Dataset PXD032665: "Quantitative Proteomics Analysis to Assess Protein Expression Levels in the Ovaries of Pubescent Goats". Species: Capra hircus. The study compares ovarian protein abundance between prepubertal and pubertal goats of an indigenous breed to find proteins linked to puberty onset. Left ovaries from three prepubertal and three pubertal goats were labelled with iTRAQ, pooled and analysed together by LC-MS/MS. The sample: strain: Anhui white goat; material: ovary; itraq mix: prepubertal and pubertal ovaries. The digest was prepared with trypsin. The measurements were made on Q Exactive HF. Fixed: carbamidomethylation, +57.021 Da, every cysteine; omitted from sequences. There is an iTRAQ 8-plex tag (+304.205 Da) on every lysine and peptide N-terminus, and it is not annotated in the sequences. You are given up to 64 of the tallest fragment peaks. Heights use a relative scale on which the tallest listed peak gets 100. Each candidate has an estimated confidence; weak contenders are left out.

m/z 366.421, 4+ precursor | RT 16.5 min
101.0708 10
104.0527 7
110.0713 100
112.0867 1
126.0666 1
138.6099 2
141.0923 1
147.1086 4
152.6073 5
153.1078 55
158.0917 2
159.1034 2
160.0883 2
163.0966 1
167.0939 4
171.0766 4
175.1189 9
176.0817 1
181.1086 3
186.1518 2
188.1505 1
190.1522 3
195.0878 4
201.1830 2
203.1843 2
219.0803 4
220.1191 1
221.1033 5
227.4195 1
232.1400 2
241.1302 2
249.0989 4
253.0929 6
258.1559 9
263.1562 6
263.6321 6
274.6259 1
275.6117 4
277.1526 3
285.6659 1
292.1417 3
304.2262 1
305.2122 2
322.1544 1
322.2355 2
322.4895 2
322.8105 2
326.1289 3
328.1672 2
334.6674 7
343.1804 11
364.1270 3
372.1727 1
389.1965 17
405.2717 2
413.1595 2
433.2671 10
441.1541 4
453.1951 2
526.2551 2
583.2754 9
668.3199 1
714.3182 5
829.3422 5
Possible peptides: {"QHDMGHMM(ox)R": 0.80, "QHDMGHM(ox)MR": 0.15}
Localization is not certain.
Organism: Capra hircus
Annotation, taking the likeliest candidate:
mz,ion
101.07,Imm-Q
104.05,Imm-M
110.07,Imm-H
112.09,Imm-R-NH3
158.09,y(1)-NH3+
167.09,internal-GH-CO
175.12,y(1)+
195.09,internal-GH
253.09,internal-HD
258.16,y(2)-CH4SO+
277.15,b(2)-NH3++
285.67,b(2)++
305.21,intact tag
322.15,y(2)+
326.13,internal-MGH
334.67,b(3)-NH3++
343.18,b(3)++
389.20,y(3)-CH4SO+
405.27,a(1)+
433.27,b(1)+
441.15,internal-HDMG
453.20,y(3)+
526.26,y(4)-CH4SO+
583.28,y(5)-CH4SO+
668.32,b(3)-NH3+
714.32,y(6)-CH4SO+
829.34,y(7)-CH4SO+